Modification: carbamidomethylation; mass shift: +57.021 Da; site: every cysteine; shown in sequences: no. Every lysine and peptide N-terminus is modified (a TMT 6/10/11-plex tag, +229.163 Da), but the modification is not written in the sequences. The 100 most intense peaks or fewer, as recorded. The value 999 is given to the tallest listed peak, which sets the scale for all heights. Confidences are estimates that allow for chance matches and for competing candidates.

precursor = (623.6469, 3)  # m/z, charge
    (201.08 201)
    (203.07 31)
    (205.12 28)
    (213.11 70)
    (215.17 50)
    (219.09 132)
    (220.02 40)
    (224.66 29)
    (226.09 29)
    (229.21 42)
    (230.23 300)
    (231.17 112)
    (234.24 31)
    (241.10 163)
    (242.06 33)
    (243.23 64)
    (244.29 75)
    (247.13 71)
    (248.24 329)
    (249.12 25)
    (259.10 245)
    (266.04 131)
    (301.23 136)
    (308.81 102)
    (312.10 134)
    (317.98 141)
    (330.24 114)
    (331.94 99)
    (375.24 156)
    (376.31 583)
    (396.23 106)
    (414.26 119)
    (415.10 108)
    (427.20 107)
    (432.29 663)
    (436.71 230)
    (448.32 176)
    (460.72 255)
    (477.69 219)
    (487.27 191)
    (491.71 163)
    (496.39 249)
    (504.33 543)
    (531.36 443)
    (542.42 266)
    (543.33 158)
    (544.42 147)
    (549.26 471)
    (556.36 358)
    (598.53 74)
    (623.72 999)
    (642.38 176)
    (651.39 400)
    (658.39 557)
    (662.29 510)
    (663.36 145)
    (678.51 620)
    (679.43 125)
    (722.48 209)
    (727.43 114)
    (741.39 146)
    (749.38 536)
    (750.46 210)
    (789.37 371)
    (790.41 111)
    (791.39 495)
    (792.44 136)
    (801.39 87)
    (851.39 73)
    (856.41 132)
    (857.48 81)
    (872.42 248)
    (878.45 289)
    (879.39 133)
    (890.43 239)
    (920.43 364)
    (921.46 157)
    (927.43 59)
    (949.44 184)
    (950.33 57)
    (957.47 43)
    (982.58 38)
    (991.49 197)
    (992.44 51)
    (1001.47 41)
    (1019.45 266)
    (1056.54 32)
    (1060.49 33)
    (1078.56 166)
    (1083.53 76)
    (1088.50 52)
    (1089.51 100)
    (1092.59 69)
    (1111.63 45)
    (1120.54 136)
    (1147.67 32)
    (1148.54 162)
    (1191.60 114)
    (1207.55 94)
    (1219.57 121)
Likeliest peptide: AM[+15.9949]TLEEAEAFVGAER 99%
Mods: oxidation on M2 | Molecular formula: C77[13C]4H130N19[15N]O28S | Monoisotopic mass: 1867.9189 Da | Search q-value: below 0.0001 | Measured neutral mass: 1867.919 Da
Identified fragments: 224.66: b(2)²⁺ | 301.23: b(1) | 375.24: y(3) or y(7)²⁺ | 432.29: y(4) | 448.32: b(2) | 487.27: b(7)-H2O²⁺ | 496.39: b(7)²⁺ | 531.36: y(5) | 549.26: b(3) | 662.29: b(4) | 663.36: b(4) 13C | 678.51: y(6) | 679.43: y(6) 13C | 749.38: y(7) | 750.46: y(7) 13C | 791.39: b(5) | 792.44: b(5) 13C | 878.45: y(8) | 879.39: y(8) 13C | 920.43: b(6) | 921.46: b(6) 13C | 949.44: y(9) | 950.33: y(9) 13C | 991.49: b(7) | 992.44: b(7) 13C | 1060.49: y(10)-H2O | 1078.56: y(10) | 1120.54: b(8) | 1191.60: b(9) | 1207.55: y(11)

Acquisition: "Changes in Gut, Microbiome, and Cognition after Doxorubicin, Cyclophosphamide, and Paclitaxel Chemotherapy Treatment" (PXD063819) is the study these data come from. Species of origin: Mus musculus. Mice were treated with chemotherapy (doxorubicin, cyclophosphamide and paclitaxel) to relate intestinal inflammation, gut microbiome changes and cognitive changes. Proteins were quantified in one TMT multiplex combining treated and control samples, split into basic-pH super-fractions. Protein digestion was performed with trypsin. Instrument used: Orbitrap Eclipse. Low-resolution MS/MS; allow 0.5 m/z on fragment masses.